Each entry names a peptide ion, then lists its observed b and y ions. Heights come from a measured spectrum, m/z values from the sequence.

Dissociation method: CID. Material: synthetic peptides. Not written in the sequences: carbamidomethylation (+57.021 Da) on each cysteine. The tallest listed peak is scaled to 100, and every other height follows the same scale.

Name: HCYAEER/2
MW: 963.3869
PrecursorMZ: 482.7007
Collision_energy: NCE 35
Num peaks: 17
175.1190 14 y1
252.6243 2 y4 2+
266.6023 2 b4 2+
298.0968 53 b2
304.1616 85 y2
331.1236 2 b5 2+
334.1559 2 y5 2+
395.6449 4 b6 2+
414.1713 17 y6 2+
433.2041 4 y3
461.1602 42 b3
504.2412 21 y4
532.1973 11 b4
661.2399 63 b5
667.3046 100 y5
790.2825 16 b6
827.3352 90 y6

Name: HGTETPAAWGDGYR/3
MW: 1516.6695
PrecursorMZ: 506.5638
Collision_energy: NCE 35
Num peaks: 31
175.1190 5 y1
195.0876 1 b2
213.0926 1 b4 2+
255.6190 1 y4 2+
263.6164 1 b5 2+
284.1297 1 y5 2+
296.1353 1 b3
312.1428 8 b6 2+
338.1823 4 y2
347.6614 15 b7 2+
377.1694 47 y6 2+
383.1799 53 b8 2+
395.2037 14 y3
412.6879 19 y7 2+
448.2065 1 y8 2+
476.2196 68 b9 2+
496.7329 38 y9 2+
510.2307 1 y4
526.2256 10 b5
562.2438 2 b11 2+
567.2521 100 y5
590.7545 3 b12 2+
662.3018 1 y12 2+
672.2862 10 b13 2+
690.8126 2 y13 2+
694.3155 31 b7
753.3315 42 y6
765.3526 65 b8
824.3686 10 y7
895.4057 1 y8
951.4319 1 b9

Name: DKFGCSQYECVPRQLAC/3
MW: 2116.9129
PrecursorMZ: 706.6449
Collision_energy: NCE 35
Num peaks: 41
244.1292 1 b2
250.0856 3 y2
324.1683 1 y5 2+
348.1445 1 b6 2+
363.1697 1 y3
372.6947 5 y6 2+
391.1976 1 b3
412.1738 1 b7 2+
422.2289 1 y7 2+
448.2191 1 b4
491.2282 1 y4
493.7055 1 b8 2+
502.2442 1 y8 2+
558.2267 2 b9 2+
608.2497 2 b5
638.2421 3 b10 2+
647.3293 5 y5
648.2972 4 y10 2+
687.7763 10 b11 2+
695.2817 1 b6
712.3265 1 y11 2+
736.3027 1 b12 2+
744.3821 37 y6
755.8425 1 y12 2+
814.3532 3 b13 2+
823.3403 2 b7
835.8578 1 y13 2+
843.4506 3 y7
864.3685 1 y14 2+
878.3825 5 b14 2+
934.9246 35 b15 2+
937.9028 4 y15 2+
970.4431 100 b16 2+
986.4036 1 b8
1001.9503 1 y16 2+
1003.4812 3 y8
1115.4463 1 b9
1132.5238 2 y9
1275.4769 1 b10
1295.5872 1 y10
1374.5453 3 b11

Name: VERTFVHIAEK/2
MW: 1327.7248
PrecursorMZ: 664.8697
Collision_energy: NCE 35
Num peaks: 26
229.1183 2 b2
276.1554 10 y2
317.1714 1 b5 2+
347.1925 17 y3
366.7056 1 b6 2+
385.2194 5 b3
422.2398 3 y7 2+
435.2350 34 b7 2+
460.2766 16 y4
486.2671 4 b4
491.7771 38 b8 2+
527.2957 36 b9 2+
550.8142 20 y9 2+
591.8170 100 b10 2+
597.3355 12 y5
615.3355 9 y10 2+
633.3355 37 b5
696.4039 4 y6
732.4039 22 b6
843.4723 3 y7
869.4628 31 b7
944.5200 5 y8
982.5469 42 b8
1053.5840 25 b9
1100.6211 2 y9
1182.6266 10 b10

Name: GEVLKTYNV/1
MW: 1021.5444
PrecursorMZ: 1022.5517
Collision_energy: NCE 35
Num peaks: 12
286.1397 2 b3
395.1925 1 y3
399.2238 33 b4
496.2402 3 y4
527.3188 27 b5
624.3351 50 y5
628.3665 75 b6
737.4192 46 y6
791.4298 100 b7
836.4876 27 y7
905.4727 72 b8
965.5302 1 y8

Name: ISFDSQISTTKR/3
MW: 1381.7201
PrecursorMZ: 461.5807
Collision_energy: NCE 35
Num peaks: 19
175.1190 1 y1
201.1234 8 b2
253.1583 1 y4 2+
296.6743 1 y5 2+
303.2139 1 y2
348.1918 1 b3
353.2163 1 y6 2+
417.2456 1 y7 2+
463.2187 1 b4
505.3093 1 y4
518.2751 6 y9 2+
550.2507 1 b5
591.8093 100 y10 2+
592.3413 100 y5
635.3253 60 y11 2+
678.3093 1 b6
705.4254 1 y6
791.3934 1 b7
979.4731 1 b9

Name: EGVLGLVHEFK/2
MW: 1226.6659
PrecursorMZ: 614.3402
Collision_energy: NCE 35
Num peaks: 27
187.0713 4 b2
286.1397 15 b3
294.1812 19 y2
330.1792 1 y5 2+
386.7213 1 y6 2+
399.2238 3 b4
403.2320 1 b8 2+
415.2320 6 y7 2+
423.2238 10 y3
456.2453 3 b5
467.7533 1 b9 2+
471.7740 30 y8 2+
521.3082 7 y9 2+
541.2875 4 b10 2+
549.8190 18 y10 2+
560.2827 37 y4
569.3293 6 b6
659.3511 39 y5
668.3978 7 b7
772.4352 18 y6
805.4567 13 b8
829.4567 100 y7
934.4993 23 b9
942.5407 44 y8
1041.6091 1 y9
1081.5676 11 b10
1098.6306 1 y10

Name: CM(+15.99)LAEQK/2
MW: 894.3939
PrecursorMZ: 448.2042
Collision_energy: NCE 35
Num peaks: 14
147.1128 14 y1
238.1292 5 y4 2+
275.1714 47 y2
294.6712 1 y5 2+
308.0733 43 b2
368.1889 13 y6 2+
404.2140 54 y3
421.1574 71 b3
475.2511 82 y4
492.1945 27 b4
588.3351 100 y5
621.2371 65 b5
735.3705 7 y6
749.2957 15 b6

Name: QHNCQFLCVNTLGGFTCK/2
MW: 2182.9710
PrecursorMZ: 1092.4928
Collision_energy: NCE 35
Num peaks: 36
307.1435 1 y2
380.1677 7 b3
408.1911 12 y3
499.2422 3 y9 2+
540.1984 5 b4
555.2595 8 y4
594.2579 1 b9 2+
612.2810 23 y5
651.2794 41 b10 2+
669.3025 100 y6
685.3338 3 y12 2+
701.8032 4 b11 2+
758.3452 2 b12 2+
758.8680 2 y13 2+
782.3865 31 y7
786.8560 6 b13 2+
815.3253 15 b6
815.3666 15 b14 2+
883.4342 36 y8
902.9126 1 y15 2+
928.4094 37 b7
939.4247 2 b16 2+
959.9341 4 y16 2+
997.4772 75 y9
1028.4635 2 y17 2+
1088.4401 2 b8
1096.5455 5 y10
1187.5084 5 b9
1256.5762 61 y11
1301.5514 2 b10
1369.6603 30 y12
1402.5991 1 b11
1515.6831 6 b12
1516.7286 27 y13
1572.7046 2 b13
1804.8179 4 y15

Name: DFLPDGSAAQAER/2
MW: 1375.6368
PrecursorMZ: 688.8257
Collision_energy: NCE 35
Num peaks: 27
263.1026 9 b2
304.1616 1 y2
323.1694 1 y6 2+
375.1987 1 y3
376.1867 8 b3
395.1961 1 y8 2+
452.7096 1 y9 2+
473.2395 1 b4
501.2360 100 y10 2+
503.2572 2 y4
557.7780 14 y11 2+
574.2944 2 y5
588.2664 1 b5
631.3122 1 y12 2+
645.2878 4 b6
645.3315 4 y6
732.3199 2 b7
732.3635 2 y7
789.3849 2 y8
803.3570 1 b8
874.3941 2 b9
904.4119 2 y9
1001.4647 44 y10
1002.4527 10 b10
1073.4899 1 b11
1114.5487 1 y11
1202.5323 1 b12

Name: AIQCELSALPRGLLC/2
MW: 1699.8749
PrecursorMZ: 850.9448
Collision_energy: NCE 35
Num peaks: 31
292.1326 4 y2
313.1870 2 b3
405.2166 1 y3
450.2602 1 y8 2+
462.2381 1 y4
602.2603 2 b5
614.8395 1 y11 2+
618.3392 2 y5
648.8401 2 b12 2+
694.8549 1 y12 2+
705.3821 8 b13 2+
715.3444 100 b6
715.3920 100 y6
758.8842 4 y13 2+
761.9241 17 b14 2+
802.3763 7 b7
815.4262 2 y14 2+
828.4760 28 y7
873.4135 11 b8
899.5131 9 y8
986.4976 64 b9
986.5452 64 y9
1083.5503 2 b10
1099.6293 4 y10
1228.6719 1 y11
1239.6514 3 b11
1296.6729 1 b12
1388.7025 2 y12
1409.7570 9 b13
1516.7610 1 y13
1522.8411 5 b14